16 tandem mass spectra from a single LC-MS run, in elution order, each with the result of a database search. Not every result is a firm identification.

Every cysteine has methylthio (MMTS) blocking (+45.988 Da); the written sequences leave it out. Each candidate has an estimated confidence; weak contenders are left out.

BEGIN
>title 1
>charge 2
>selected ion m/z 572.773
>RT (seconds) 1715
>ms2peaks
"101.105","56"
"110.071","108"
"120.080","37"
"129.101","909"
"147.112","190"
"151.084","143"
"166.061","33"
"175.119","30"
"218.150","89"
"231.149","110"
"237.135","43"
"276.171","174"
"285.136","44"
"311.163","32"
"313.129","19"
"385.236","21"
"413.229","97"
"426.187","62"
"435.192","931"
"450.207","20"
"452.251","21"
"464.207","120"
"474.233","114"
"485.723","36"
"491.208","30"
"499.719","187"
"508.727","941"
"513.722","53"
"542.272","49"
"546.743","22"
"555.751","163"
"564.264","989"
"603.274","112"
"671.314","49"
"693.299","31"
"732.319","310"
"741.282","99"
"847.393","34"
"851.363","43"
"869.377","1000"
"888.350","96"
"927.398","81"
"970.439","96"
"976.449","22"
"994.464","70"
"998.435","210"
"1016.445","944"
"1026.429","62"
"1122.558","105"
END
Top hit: KFHEEYAAK plus a sodium ion in place of a proton (+21.982 Da), site not determined (confidence 90%)
Assigned peaks: 110.07 = H immonium, 120.08 = F immonium, 129.10 = y1-H2O, 147.11 = y1, 218.15 = y2, 276.17 = b2, 285.14 = internal FH, 385.24 = a3, 413.23 = b3, 426.19 = y7-H2O 2+, 435.19 = y7 2+, 452.25 = y4, 464.21 = b7 2+, 491.21 = b8-NH3 2+, 499.72 = b8 2+, 508.73 = y8 2+, 542.27 = b4, 564.26 = prec-NH3 2+, 603.27 = y5, 693.30 = b5, 732.32 = y6, 851.36 = y7-H2O, 869.38 = y7, 927.40 = b7, 970.44 = a8, 998.44 = b8, 1016.45 = y8

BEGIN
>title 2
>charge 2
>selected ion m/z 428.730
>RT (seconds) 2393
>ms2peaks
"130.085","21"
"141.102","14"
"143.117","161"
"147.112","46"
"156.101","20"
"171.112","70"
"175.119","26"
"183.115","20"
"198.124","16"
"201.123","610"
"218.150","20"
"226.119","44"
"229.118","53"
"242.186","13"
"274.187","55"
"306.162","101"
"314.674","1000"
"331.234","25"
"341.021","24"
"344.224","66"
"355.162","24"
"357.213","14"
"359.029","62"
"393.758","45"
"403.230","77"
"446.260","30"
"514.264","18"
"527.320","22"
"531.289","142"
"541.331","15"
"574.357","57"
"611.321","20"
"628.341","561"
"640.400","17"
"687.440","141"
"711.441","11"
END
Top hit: DIPQEVR (confidence 99%)
Assigned peaks: 175.12 = y1, 198.12 = internal PQ-CO, 201.12 = a2, 226.12 = internal PQ, 229.12 = b2, 274.19 = y2, 306.16 = y5-NH3 2+, 314.67 = y5 2+, 355.16 = internal PQE, 403.23 = y3, 514.26 = y4-NH3, 531.29 = y4, 611.32 = y5-NH3, 628.34 = y5

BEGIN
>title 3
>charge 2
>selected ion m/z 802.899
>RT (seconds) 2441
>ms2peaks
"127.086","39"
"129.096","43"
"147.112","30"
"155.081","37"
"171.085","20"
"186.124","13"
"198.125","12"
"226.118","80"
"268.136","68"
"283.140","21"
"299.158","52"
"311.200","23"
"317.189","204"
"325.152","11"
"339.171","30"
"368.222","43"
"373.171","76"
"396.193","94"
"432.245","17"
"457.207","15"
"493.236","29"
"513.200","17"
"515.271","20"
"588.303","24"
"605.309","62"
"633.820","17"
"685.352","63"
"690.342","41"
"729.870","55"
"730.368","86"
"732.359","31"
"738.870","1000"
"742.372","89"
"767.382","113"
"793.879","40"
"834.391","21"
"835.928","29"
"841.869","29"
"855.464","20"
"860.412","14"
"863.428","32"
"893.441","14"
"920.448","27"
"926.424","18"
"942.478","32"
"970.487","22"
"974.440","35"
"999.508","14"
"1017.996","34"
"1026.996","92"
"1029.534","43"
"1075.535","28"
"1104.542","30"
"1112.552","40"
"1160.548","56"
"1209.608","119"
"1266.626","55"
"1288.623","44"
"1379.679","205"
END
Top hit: AGPP(ox)GPP(ox)GSIGPP(ox)GTP(ox)GK (confidence 75%)
Assigned peaks: 127.09 = internal GP-CO, 147.11 = y1, 155.08 = internal GP, 186.12 = y2-H2O, 198.13 = a3, 226.12 = b3, 325.15 = internal GPP(ox)G, 339.17 = b4, 396.19 = b5, 493.24 = b6, 588.30 = y6, 605.31 = y13 2+, 633.82 = y14 2+, 685.35 = y7, 690.34 = y15 2+, 729.87 = y16-H2O 2+, 730.37 = y16-NH3 2+, 738.87 = y16 2+, 742.37 = y8, 767.38 = y17 2+, 855.46 = y9, 863.43 = b10, 920.45 = b11, 942.48 = y10, 999.51 = y11, 1112.55 = y12, 1209.61 = y13, 1266.63 = y14, 1288.62 = b15, 1379.68 = y15

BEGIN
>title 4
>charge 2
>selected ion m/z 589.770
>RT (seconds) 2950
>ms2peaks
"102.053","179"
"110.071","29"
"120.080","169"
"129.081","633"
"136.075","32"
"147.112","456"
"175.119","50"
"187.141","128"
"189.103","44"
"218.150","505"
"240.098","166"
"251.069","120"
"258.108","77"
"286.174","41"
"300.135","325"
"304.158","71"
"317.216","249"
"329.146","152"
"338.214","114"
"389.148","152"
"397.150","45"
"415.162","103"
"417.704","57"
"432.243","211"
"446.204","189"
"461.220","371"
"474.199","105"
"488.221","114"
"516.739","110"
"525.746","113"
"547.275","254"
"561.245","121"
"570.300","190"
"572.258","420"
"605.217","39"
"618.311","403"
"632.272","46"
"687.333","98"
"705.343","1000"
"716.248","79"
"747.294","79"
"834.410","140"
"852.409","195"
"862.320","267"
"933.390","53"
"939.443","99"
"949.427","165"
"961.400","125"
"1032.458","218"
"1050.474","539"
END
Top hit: GAE(-h2o)SFSADDVAK (confidence 80%) or GAES(-h2o)FSADDVAK (confidence 10%)
Localization is not certain.
Assigned peaks under the best match: 120.08 = F immonium, 147.11 = y1, 218.15 = y2, 240.10 = b3, 317.22 = y3, 417.70 = y8-H2O 2+, 432.24 = y4, 446.20 = a5, 461.22 = y9-H2O 2+, 474.20 = b5, 516.74 = y10-H2O 2+, 525.75 = y10 2+, 547.28 = y5, 618.31 = y6, 632.27 = b7, 687.33 = y7-H2O, 705.34 = y7, 747.29 = b8, 834.41 = y8-H2O, 852.41 = y8, 862.32 = b9, 933.39 = a10, 939.44 = y9, 961.40 = b10, 1032.46 = y10-H2O, 1050.47 = y10

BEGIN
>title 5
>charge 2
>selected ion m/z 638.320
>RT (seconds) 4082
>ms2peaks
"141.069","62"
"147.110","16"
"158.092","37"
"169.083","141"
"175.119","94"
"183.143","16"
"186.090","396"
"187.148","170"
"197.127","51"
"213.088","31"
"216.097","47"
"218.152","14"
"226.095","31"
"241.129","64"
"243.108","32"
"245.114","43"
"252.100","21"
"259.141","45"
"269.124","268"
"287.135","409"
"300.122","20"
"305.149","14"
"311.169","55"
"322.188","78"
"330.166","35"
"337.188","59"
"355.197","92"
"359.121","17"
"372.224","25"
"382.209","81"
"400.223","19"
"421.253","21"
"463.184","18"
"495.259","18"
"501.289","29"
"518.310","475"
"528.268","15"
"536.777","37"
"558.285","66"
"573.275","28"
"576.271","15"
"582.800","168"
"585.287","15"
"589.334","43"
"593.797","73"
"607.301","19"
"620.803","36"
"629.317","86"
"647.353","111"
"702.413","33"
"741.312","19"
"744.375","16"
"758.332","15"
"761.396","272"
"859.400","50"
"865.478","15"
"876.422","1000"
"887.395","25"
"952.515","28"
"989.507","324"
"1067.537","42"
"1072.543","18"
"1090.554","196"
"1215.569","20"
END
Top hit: ANTIDNEPVFR (confidence 99%)
Assigned peaks: 158.09 = a2, 175.12 = y1, 186.09 = b2, 197.13 = internal PV, 216.10 = internal NT, 259.14 = a3, 269.12 = b3-H2O, 287.14 = b3, 322.19 = y2, 330.17 = internal TID, 359.12 = internal DNE, 372.22 = a4, 382.21 = b4-H2O, 400.22 = b4, 421.25 = y3, 495.26 = y8 2+, 518.31 = y4, 536.78 = y9-H2O 2+, 593.80 = y10-H2O 2+, 629.32 = prec-H2O 2+, 647.35 = y5, 741.31 = b7-NH3, 744.38 = y6-NH3, 758.33 = b7, 761.40 = y6, 859.40 = y7-NH3, 876.42 = y7, 989.51 = y8, 1072.54 = y9-H2O, 1090.55 = y9

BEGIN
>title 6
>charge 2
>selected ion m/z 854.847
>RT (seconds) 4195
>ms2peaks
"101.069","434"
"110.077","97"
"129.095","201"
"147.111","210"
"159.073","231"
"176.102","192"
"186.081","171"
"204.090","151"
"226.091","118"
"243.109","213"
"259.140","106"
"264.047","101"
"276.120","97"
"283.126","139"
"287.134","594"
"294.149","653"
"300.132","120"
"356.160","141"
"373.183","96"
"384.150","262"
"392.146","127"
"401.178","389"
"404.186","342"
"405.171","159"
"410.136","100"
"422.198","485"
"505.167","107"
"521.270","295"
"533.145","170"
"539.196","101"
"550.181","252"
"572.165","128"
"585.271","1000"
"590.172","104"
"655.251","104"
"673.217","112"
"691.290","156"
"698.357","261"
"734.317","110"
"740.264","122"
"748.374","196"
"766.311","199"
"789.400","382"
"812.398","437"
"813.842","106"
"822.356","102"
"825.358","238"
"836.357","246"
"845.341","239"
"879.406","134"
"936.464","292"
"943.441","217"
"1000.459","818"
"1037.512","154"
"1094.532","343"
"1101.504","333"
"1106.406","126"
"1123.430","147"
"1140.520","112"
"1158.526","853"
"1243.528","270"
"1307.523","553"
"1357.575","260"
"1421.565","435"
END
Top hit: TGQNCGTGMNIYQM(ox)K selected as M+1 (confidence 90%)
Assigned peaks: 101.07 = Q immonium, 147.11 = y1, 243.11 = internal QN, 259.14 = a3, 264.05 = internal NC, 287.13 = b3, 294.15 = y2, 300.13 = internal GQN, 373.18 = a4, 384.15 = b4-NH3, 401.18 = b4, 521.27 = y4-CH4SO, 533.15 = b5-NH3, 550.18 = b5, 585.27 = y4, 590.17 = b6-NH3, 698.36 = y5, 766.31 = y13-H2O 2+, 812.40 = y6, 822.36 = prec-CH4SO 2+, 845.34 = prec-H2O 2+, 936.46 = y8-CH4SO, 943.44 = y7, 1000.46 = y8, 1037.51 = y9-CH4SO, 1094.53 = y10-CH4SO, 1101.50 = y9, 1106.41 = b11-NH3, 1123.43 = b11, 1140.52 = y10-H2O, 1158.53 = y10, 1243.53 = y11-CH4SO, 1307.52 = y11, 1357.58 = y12-CH4SO, 1421.57 = y12

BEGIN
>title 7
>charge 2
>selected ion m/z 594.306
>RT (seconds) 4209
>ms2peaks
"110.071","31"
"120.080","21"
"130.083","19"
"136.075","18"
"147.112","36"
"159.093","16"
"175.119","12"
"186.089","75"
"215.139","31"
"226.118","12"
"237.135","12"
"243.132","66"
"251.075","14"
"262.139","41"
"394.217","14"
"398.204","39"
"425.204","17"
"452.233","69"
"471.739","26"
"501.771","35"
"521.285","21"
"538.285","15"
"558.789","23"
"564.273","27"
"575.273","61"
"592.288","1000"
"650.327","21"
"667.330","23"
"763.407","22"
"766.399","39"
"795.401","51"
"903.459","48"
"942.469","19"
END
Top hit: ANVHVELYDK (confidence 99%)
Assigned peaks: 110.07 = H immonium, 136.08 = Y immonium, 147.11 = y1, 186.09 = b2, 262.14 = y2, 425.20 = y3, 452.23 = y7 2+, 501.77 = y8 2+, 521.29 = b5, 538.29 = y4, 558.79 = y9 2+, 650.33 = b6, 667.33 = y5, 763.41 = b7, 766.40 = y6, 903.46 = y7

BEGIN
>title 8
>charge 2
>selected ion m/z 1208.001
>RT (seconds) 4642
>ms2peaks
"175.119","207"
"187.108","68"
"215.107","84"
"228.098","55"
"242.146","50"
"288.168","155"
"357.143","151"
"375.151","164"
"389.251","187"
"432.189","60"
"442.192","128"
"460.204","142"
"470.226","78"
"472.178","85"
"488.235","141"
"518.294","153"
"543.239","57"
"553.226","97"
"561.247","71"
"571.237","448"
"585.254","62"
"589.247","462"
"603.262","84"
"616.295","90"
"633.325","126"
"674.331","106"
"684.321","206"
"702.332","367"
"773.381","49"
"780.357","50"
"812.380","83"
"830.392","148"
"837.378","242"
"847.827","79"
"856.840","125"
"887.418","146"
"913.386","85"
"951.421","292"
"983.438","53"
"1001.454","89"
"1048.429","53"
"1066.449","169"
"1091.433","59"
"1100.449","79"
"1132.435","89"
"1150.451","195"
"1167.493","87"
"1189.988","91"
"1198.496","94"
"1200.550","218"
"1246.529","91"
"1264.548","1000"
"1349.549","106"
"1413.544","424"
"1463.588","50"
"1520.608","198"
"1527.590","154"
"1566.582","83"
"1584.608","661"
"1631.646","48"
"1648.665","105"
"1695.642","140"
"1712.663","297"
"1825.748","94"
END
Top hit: DVSGTEIQGNCPTDNGM(ox)DETIR selected as M+1 (confidence 99%)
Assigned peaks: 175.12 = y1, 187.11 = a2, 375.15 = internal SGTE, 389.25 = y3, 442.19 = b5-H2O, 460.20 = b5, 518.29 = y4, 571.24 = b6-H2O, 589.25 = b6, 616.30 = y5-NH3, 633.33 = y5, 684.32 = b7-H2O, 702.33 = b7, 773.38 = y7-CH4SO, 780.36 = y6, 812.38 = b8-H2O, 830.39 = b8, 837.38 = y7, 847.83 = y15-H2O 2+, 856.84 = y15 2+, 887.42 = b9, 913.39 = y16 2+, 951.42 = y8, 983.44 = b10-H2O, 1001.45 = b10, 1048.43 = y9-H2O, 1066.45 = y9, 1100.45 = y20 2+, 1132.44 = b11-H2O, 1150.45 = b11, 1167.49 = y10, 1198.50 = prec-H2O 2+, 1200.55 = y11-CH4SO, 1246.53 = y11-H2O, 1264.55 = y11, 1349.55 = y12-CH4SO, 1413.54 = y12, 1463.59 = b14, 1520.61 = y14-CH4SO, 1527.59 = y13, 1584.61 = y14, 1648.67 = y15-CH4SO, 1695.64 = y15-NH3, 1712.66 = y15, 1825.75 = y16

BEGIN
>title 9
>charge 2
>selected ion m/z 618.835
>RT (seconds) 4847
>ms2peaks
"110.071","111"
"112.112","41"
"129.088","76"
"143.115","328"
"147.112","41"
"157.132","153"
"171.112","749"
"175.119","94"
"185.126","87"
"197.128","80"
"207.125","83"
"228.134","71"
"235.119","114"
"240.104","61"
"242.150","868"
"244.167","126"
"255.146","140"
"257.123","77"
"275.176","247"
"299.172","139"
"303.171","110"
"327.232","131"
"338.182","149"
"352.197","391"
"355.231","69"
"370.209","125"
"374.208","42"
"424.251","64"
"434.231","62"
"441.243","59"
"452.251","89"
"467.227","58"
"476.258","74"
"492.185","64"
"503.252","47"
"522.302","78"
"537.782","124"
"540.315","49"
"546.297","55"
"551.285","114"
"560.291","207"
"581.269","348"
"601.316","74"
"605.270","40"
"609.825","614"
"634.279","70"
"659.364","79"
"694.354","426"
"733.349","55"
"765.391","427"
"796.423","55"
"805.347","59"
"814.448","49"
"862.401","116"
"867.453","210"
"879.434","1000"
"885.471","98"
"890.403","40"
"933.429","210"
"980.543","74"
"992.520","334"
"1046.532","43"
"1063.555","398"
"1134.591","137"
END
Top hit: QQLAHHGLPHV (confidence 99%)
Assigned peaks: 110.07 = H immonium, 255.15 = y2, 257.12 = b2, 352.20 = y3, 370.21 = b3, 434.23 = y8 2+, 441.24 = b4, 522.30 = y5, 546.30 = y10-NH3 2+, 551.29 = b10-H2O 2+, 560.29 = b10 2+, 609.83 = prec-H2O 2+, 659.36 = y6, 796.42 = y7, 867.45 = y8, 885.47 = b8, 980.54 = y9

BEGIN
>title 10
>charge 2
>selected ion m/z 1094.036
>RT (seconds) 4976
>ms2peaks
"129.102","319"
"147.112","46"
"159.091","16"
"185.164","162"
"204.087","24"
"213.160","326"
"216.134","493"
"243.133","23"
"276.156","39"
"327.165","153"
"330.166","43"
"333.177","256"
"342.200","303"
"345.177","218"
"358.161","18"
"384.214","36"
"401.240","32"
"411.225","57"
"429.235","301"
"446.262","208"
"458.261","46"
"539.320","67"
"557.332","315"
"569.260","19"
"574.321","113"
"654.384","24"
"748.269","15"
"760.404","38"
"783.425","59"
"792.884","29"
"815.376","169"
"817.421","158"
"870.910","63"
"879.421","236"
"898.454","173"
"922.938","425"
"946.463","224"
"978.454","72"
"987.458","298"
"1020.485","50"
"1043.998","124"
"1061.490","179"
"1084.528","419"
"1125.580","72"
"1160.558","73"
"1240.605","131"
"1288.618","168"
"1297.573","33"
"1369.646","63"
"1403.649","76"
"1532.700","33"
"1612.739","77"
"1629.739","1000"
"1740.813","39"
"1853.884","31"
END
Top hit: VLESKPEDQVDEGWQLGEK selected as M+1 (confidence 99%)
Assigned peaks: 129.10 = y1-H2O, 147.11 = y1, 159.09 = W immonium, 185.16 = a2, 213.16 = b2, 216.13 = internal SK, 243.13 = internal LE, 276.16 = y2, 327.17 = internal ESK-H2O, 330.17 = internal LES, 333.18 = y3, 342.20 = b3, 345.18 = internal ESK, 401.24 = a4, 411.23 = b4-H2O, 429.24 = b4, 446.26 = y4, 458.26 = internal LESK, 539.32 = b5-H2O, 557.33 = b5, 569.26 = internal PEDQV, 574.32 = y5, 654.38 = b6, 760.40 = y6, 783.43 = b7, 815.38 = y14 2+, 817.42 = y7, 870.91 = b15 2+, 879.42 = y15 2+, 898.45 = b8, 922.94 = y16 2+, 946.46 = y8, 978.45 = y17-H2O 2+, 987.46 = y17 2+, 1020.49 = b18 2+, 1044.00 = y18 2+, 1061.49 = y9, 1084.53 = prec-H2O 2+, 1125.58 = b10, 1160.56 = y10, 1240.61 = b11, 1288.62 = y11, 1369.65 = b12, 1403.65 = y12, 1532.70 = y13, 1612.74 = b14, 1629.74 = y14, 1740.81 = b15, 1853.88 = b16

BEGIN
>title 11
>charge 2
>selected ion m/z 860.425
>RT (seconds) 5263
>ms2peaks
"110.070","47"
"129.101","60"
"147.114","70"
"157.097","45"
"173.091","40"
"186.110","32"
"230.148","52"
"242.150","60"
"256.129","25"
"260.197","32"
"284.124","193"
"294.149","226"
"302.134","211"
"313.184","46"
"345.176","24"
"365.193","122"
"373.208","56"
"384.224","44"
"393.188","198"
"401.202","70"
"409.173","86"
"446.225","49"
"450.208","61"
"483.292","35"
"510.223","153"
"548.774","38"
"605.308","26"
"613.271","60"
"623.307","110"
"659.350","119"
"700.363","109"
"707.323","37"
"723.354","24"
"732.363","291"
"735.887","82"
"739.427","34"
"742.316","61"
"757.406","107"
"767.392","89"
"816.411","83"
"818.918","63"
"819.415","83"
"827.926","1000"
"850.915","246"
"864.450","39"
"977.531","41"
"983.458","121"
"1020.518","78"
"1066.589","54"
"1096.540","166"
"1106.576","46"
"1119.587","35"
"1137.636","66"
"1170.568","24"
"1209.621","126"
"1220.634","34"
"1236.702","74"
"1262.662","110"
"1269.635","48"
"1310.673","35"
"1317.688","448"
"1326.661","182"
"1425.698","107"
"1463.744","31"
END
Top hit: SPAHGYELQILTDM(ox)K selected as M+1 (confidence 99%)
Assigned peaks: 110.07 = H immonium, 129.10 = y1-H2O, 147.11 = y1, 157.10 = a2, 230.15 = y2-CH4SO, 242.15 = internal LQ, 256.13 = b3, 294.15 = y2, 345.18 = y3-CH4SO, 365.19 = a4, 393.19 = b4, 409.17 = y3, 446.23 = y4-CH4SO, 450.21 = b5, 510.22 = y4, 548.77 = b10 2+, 613.27 = b6, 623.31 = y5, 700.36 = y12-CH4SO 2+, 723.35 = y12-H2O 2+, 732.36 = y12 2+, 742.32 = b7, 816.41 = y14 2+, 827.93 = prec-CH4SO 2+, 850.92 = prec-H2O 2+, 864.45 = y7, 977.53 = y8, 983.46 = b9, 1096.54 = b10, 1106.58 = y9, 1209.62 = b11, 1262.66 = y11-CH4SO, 1269.64 = y10, 1310.67 = b12, 1326.66 = y11, 1425.70 = b13

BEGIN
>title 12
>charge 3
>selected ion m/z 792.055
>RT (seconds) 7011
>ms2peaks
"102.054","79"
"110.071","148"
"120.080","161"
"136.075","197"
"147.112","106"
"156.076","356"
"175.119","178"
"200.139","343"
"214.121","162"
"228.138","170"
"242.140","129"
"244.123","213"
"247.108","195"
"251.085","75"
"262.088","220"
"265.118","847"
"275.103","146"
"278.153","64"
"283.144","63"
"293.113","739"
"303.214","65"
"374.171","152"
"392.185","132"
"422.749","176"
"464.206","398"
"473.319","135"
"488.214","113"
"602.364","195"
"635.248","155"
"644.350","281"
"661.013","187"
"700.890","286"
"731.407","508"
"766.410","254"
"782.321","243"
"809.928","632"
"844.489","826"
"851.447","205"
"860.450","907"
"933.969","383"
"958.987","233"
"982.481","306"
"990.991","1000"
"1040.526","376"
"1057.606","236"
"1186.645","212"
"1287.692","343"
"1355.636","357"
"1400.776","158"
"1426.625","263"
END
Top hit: EYVNM(ox)TSMLTENVIEEAVKR selected as M+2 (confidence 99%)
Assigned peaks: 102.05 = a1, 136.08 = Y immonium, 175.12 = y1, 262.09 = internal NM(ox), 265.12 = a2, 275.10 = b2-H2O, 293.11 = b2, 303.21 = y2, 374.17 = b3-H2O, 392.19 = b3, 422.75 = y7 2+, 473.32 = y4, 488.21 = b4-H2O, 602.36 = y5, 635.25 = b5-H2O, 644.35 = y11 2+, 700.89 = y12 2+, 731.41 = y6, 766.41 = y13 2+, 809.93 = y14 2+, 844.49 = y7, 851.45 = y15-H2O 2+, 860.45 = y15 2+, 933.97 = y16 2+, 958.99 = y17-CH4SO 2+, 982.48 = y17-NH3 2+, 990.99 = y17 2+, 1040.53 = y18 2+, 1057.61 = y9, 1186.65 = y10, 1287.69 = y11, 1400.78 = y12

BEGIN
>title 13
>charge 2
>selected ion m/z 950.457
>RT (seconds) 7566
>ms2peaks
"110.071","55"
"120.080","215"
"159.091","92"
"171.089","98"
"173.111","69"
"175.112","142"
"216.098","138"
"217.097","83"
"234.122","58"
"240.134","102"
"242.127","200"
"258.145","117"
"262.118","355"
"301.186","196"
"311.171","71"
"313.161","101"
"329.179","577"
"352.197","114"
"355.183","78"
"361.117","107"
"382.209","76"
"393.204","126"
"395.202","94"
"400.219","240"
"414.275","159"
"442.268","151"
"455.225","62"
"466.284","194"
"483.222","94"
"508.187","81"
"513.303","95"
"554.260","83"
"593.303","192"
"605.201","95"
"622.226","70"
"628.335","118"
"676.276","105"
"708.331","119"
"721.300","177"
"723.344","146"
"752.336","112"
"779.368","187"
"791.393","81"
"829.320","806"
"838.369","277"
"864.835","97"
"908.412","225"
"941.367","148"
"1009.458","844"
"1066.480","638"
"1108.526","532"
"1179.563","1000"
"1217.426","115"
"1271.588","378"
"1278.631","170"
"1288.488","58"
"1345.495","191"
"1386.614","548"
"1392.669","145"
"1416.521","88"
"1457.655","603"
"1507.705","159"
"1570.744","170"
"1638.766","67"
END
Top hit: LSGALADYVTEADAEAFR selected as M+1 (confidence 90%)
Assigned peaks: 120.08 = F immonium, 216.10 = internal SGA, 240.13 = b3-H2O, 258.15 = b3, 301.19 = a4, 311.17 = b4-H2O, 329.18 = b4, 442.27 = b5, 513.30 = b6, 593.30 = y5, 628.34 = b7, 708.33 = y6, 779.37 = y7, 791.39 = b8, 908.41 = y8, 1009.46 = y9, 1108.53 = y10, 1271.59 = y11, 1386.61 = y12, 1457.66 = y13, 1570.74 = y14

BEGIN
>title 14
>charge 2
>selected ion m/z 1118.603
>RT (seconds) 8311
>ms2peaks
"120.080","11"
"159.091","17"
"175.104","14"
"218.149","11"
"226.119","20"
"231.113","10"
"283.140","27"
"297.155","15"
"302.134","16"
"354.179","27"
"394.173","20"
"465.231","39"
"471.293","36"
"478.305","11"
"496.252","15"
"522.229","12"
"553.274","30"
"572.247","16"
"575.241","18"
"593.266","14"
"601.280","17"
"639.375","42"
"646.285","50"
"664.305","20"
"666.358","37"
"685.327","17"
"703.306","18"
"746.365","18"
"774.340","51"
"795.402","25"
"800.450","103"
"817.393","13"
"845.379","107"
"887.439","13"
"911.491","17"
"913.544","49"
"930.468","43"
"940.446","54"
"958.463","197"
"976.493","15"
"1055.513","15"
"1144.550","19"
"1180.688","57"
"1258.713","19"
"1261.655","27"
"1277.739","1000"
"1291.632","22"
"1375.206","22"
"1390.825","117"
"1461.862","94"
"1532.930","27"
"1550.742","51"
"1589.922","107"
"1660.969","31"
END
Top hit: YEGPQAGAALPPAVLPLGNMIR selected as M+1 (confidence 90%)
Assigned peaks: 226.12 = internal PQ, 283.14 = internal GPQ, 297.16 = internal PQA, 354.18 = internal GPQA, 478.31 = internal PPAVL, 496.25 = internal PQAGAA, 575.24 = b5, 639.38 = y12 2+, 646.29 = b6, 703.31 = b7, 774.34 = b8, 800.45 = y7, 845.38 = b9, 930.47 = a10, 940.45 = b10-H2O, 958.46 = b10, 1055.51 = b11, 1180.69 = y11, 1277.74 = y12, 1390.83 = y13, 1461.86 = y14, 1589.92 = y16, 1660.97 = y17

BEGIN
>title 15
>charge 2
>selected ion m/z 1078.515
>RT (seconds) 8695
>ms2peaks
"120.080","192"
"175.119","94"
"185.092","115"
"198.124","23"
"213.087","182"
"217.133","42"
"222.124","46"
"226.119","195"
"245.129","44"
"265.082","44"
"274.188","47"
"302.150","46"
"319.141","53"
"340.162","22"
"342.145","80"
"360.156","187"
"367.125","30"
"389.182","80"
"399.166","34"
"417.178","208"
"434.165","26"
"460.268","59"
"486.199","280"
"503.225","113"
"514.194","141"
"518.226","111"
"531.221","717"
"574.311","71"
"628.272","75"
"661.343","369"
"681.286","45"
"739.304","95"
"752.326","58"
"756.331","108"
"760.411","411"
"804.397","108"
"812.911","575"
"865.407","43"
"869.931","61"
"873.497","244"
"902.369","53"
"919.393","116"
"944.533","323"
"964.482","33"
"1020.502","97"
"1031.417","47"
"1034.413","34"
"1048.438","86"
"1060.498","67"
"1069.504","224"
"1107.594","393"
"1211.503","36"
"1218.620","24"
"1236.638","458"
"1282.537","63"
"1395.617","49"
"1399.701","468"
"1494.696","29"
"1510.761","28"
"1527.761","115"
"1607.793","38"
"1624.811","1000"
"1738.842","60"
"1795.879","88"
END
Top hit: DPFGNPQYEYAIVSNWVR selected as M+1 (confidence 99%)
Assigned peaks: 120.08 = F immonium, 175.12 = y1, 185.09 = a2, 198.12 = internal PQ-CO, 213.09 = b2, 217.13 = internal PF-CO, 226.12 = internal PQ, 245.13 = internal PF, 274.19 = y2, 302.15 = internal PFG, 319.14 = internal FGN, 340.16 = internal NPQ, 342.15 = b3-H2O, 360.16 = b3, 389.18 = a4, 399.17 = b4-H2O, 417.18 = b4, 460.27 = y3, 503.23 = a5, 514.19 = b5-NH3, 518.23 = internal PQYE, 531.22 = b5, 574.31 = y4, 628.27 = b6, 661.34 = y5, 681.29 = internal PQYEY, 739.30 = b7-NH3, 752.33 = internal PQYEYA, 756.33 = b7, 760.41 = y6, 804.40 = y13-NH3 2+, 812.91 = y13 2+, 869.93 = y14 2+, 873.50 = y7, 902.37 = b8-NH3, 919.39 = b8, 944.53 = y8, 1020.50 = y17 2+, 1031.42 = b9-NH3, 1048.44 = b9, 1069.50 = prec-NH3 2+, 1107.59 = y9, 1211.50 = b10, 1218.62 = y10-H2O, 1236.64 = y10, 1282.54 = b11, 1395.62 = b12, 1399.70 = y11, 1494.70 = b13, 1527.76 = y12, 1607.79 = y13-NH3, 1624.81 = y13, 1738.84 = y14, 1795.88 = y15

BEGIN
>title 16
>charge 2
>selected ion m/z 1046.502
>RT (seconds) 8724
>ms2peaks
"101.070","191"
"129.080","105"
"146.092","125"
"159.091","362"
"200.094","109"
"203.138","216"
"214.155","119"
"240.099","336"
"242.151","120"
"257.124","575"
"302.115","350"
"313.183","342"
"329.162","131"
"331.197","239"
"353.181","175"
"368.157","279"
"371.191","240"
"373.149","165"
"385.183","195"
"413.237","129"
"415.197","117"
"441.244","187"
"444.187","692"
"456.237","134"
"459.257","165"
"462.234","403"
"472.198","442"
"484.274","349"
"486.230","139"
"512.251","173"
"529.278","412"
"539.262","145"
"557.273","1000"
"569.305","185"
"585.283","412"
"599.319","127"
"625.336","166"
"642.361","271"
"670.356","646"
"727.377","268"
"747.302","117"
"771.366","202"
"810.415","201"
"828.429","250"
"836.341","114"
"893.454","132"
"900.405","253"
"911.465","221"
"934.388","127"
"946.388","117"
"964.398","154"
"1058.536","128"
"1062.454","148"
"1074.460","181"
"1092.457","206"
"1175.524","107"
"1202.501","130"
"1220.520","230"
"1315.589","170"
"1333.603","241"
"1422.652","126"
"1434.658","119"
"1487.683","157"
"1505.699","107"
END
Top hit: AAWDLLGTTFNDEAQQQLA (confidence 99%)
Assigned peaks: 101.07 = Q immonium, 159.09 = W immonium, 203.14 = y2, 329.16 = b3, 331.20 = y3, 373.15 = internal AWD, 385.18 = internal QQQ, 415.20 = internal WDL, 441.24 = y4-H2O, 444.19 = b4, 459.26 = y4, 529.28 = a5, 539.26 = b5-H2O, 557.27 = b5, 642.36 = a6, 670.36 = b6, 727.38 = b7, 810.42 = b8-H2O, 828.43 = b8, 911.47 = b9-H2O, 1058.54 = b10-H2O, 1422.65 = y13, 1434.66 = b13, 1487.68 = b14-H2O, 1505.70 = b14

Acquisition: This one is from Heligmosomoides polygyrus bakeri. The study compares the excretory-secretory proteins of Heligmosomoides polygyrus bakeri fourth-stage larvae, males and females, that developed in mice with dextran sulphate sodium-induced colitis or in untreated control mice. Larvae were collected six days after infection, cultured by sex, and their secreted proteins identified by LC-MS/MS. Sample conditions: material: excretory-secretory products; time: L4 stage (6 days post infection). Proteins were cut into peptides with trypsin. Which instrument? LTQ Orbitrap Elite.